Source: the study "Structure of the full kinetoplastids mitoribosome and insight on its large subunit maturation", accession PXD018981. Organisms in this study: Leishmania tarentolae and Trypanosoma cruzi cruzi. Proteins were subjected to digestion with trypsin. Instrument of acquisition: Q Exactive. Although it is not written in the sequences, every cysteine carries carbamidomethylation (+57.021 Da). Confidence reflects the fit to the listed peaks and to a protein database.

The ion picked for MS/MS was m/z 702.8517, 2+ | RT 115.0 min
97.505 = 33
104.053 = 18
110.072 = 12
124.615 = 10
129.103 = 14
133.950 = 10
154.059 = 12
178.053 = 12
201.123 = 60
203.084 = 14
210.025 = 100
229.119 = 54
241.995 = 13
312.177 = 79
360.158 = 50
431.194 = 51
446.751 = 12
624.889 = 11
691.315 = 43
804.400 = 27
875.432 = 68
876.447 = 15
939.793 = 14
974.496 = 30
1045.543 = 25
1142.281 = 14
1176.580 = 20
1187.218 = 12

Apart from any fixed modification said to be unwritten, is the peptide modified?
No modifications to list.

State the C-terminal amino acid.
Arginine (R).

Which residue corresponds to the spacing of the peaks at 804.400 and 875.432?
It works out to 71.032, which fits alanine (A) (residue mass 71.037).

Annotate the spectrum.
104.053 is imm. M, 110.072 is imm. H, 201.123 is a2, 203.084 is internal-MA, 229.119 is b2, 312.177 is y2, 360.158 is b3, 431.194 is b4, 691.315 is y5, 804.400 is y6, 875.432 is y7, 974.496 is y8, 1045.543 is y9, 1176.580 is y10

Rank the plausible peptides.
* DIMAVALTYDHR [near certain, 99%]

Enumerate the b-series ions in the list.
b2, b3 and b4.